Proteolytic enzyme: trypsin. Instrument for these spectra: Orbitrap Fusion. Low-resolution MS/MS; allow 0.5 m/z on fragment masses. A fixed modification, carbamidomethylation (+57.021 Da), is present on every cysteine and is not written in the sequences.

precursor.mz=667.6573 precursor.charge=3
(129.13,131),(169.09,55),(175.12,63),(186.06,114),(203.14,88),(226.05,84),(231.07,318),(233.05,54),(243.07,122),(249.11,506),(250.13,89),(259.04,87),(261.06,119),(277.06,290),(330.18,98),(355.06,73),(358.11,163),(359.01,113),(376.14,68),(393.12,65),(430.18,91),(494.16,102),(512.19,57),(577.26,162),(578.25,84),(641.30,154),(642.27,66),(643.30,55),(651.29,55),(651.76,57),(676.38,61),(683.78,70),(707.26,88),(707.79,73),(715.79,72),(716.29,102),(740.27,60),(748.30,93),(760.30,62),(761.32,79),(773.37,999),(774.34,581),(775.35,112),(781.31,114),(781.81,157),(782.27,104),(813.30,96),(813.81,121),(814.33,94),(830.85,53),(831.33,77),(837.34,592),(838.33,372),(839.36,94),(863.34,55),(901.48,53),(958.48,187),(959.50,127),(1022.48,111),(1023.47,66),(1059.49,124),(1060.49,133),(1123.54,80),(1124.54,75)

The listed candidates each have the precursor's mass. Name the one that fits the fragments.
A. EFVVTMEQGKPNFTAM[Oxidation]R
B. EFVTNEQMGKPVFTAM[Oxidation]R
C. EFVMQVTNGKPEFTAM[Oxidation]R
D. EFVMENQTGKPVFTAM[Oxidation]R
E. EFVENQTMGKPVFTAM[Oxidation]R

Option: D; peptide: EFVMENQTGKPVFTAM[Oxidation]R. In terms of matched b and y ions, the counts are 9 for A, 13 for B, 10 for C, 15 for D and 13 for E.

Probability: 99%
Peak annotations:
y1	175.12
y3	393.12
y4	494.16
y5	641.30
y6	740.27
y7	837.34
y9	1022.48
y10	1123.54
y13^2	748.30
y14^2	813.81
b2	277.06
b2-H2O	259.04
b3-H2O	358.11
b15-H2O^2	831.33
a2	249.11
y5 isotope	642.27
y7 isotope	838.33
y9 isotope	1023.47